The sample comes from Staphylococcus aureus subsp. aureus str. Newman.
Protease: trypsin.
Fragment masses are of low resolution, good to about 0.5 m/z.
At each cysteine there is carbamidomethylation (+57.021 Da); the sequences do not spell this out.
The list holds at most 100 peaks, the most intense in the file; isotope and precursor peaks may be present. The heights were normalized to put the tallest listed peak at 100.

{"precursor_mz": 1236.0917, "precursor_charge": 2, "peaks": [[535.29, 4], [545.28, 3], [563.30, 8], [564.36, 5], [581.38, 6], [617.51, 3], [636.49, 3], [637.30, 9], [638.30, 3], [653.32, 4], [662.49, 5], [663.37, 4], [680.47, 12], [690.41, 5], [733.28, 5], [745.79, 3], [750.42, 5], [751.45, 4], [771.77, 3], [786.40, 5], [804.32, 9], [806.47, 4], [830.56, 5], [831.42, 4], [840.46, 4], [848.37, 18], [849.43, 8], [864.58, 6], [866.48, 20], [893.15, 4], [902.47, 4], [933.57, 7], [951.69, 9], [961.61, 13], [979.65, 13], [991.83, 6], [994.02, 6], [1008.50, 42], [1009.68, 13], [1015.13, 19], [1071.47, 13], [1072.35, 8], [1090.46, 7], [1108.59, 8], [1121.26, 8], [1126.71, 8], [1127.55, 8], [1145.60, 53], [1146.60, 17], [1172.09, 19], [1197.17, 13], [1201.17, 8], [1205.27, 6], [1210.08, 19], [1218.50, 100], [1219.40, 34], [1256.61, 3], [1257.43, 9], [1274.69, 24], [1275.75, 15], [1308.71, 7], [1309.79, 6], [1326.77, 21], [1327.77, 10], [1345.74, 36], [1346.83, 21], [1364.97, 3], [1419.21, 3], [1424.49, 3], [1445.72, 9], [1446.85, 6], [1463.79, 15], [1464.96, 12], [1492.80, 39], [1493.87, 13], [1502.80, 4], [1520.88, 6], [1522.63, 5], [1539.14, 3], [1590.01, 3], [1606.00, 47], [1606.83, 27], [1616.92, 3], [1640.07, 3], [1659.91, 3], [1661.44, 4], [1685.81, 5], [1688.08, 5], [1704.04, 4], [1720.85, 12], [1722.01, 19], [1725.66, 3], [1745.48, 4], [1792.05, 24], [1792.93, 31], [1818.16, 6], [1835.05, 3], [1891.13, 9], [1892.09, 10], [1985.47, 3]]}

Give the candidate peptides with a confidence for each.
ETVNHVADLFAEHGSNIWFER, 99%

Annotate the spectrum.
b5-H2O	563.30
b5	581.38
y4	637.30
y4 isotope	638.30
b6-H2O	662.49
b6	680.47
y5	750.42
b7	751.45
b8-H2O	848.37
y6	864.58
b8	866.48
y7-H2O	933.57
y7 or a9	951.69
b9-H2O	961.61
b9	979.65
y8	1008.50
y8 isotope	1009.68
y18^2+	1071.47
b10-H2O	1108.59
y19^2+	1121.26
b10	1126.71
y9-H2O	1127.55
y9	1145.60
y9 isotope	1146.60
y10-H2O	1256.61
y10	1274.69
y10 isotope	1275.75
b12-H2O	1308.71
b12	1326.77
b12 isotope	1327.77
y11	1345.74
y11 isotope	1346.83
b13-H2O	1445.72
b13	1463.79
b13 isotope	1464.96
y12	1492.80
y12 isotope	1493.87
b14-H2O	1502.80
b14	1520.88
y13	1606.00
y13 isotope	1606.83
y14	1720.85
b16	1722.01
y15	1792.05
y15 isotope	1792.93
b17	1835.05
y16	1891.13
y16 isotope	1892.09

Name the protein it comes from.
Isoleucine--tRNA ligase (ileS, A6QG93), residues 478 to 498.